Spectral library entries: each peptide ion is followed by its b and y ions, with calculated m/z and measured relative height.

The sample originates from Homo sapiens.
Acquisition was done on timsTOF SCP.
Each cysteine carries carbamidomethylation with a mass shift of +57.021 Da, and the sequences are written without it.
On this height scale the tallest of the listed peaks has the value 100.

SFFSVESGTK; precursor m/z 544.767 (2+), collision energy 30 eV
[
382.18,49 [b3]
392.21,42 [y4]
521.26,42 [y5]
620.33,36 [y6]
707.36,30 [y7]
854.43,100 [y8]
]

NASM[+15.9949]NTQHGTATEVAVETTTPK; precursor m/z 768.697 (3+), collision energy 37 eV
[
244.17,39 [y2]
345.21,59 [y3]
423.73,64 [y8^2]
534.20,6 [b5]
547.31,100 [y5]
588.31,83 [y11^2]
635.25,37 [b6]
676.35,44 [y6]
680.28,63 [b13^2]
729.82,83 [b14^2]
765.34,38 [b15^2]
775.42,50 [y7]
846.46,67 [y8]
942.97,29 [y18^2]
945.53,74 [y9]
1016.49,52 [y19^2]
1030.96,39 [b20^2]
1060.00,39 [y20^2]
1074.57,45 [y10]
1175.62,5 [y11]
]

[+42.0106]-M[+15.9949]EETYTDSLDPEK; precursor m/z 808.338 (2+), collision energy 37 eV
[
276.16,100 [y2]
319.10,67 [b2]
373.21,100 [y3]
448.14,77 [b3]
488.24,99 [y4]
549.19,61 [b4]
601.32,73 [y5]
688.35,63 [y6]
712.25,68 [b5]
803.38,61 [y7]
813.30,71 [b6]
904.43,88 [y8]
1015.36,42 [b8]
1067.49,82 [y9]
1168.54,92 [y10]
1297.58,63 [y11]
1426.62,53 [y12]
]

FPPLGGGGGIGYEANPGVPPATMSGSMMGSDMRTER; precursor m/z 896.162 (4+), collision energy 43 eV
[
346.68,89 [y5^2]
455.27,79 [b4]
512.29,83 [b5]
569.31,65 [b6]
626.33,67 [b7]
650.78,17 [y11^2]
683.35,92 [b8]
692.35,25 [y5]
740.37,71 [b9]
853.46,46 [b10]
910.48,39 [b11]
922.89,48 [y17^2]
971.42,100 [y18^2]
1073.54,45 [b12]
1097.99,75 [y21^2]
1155.01,50 [y22^2]
1202.58,55 [b13]
1273.62,43 [b14]
]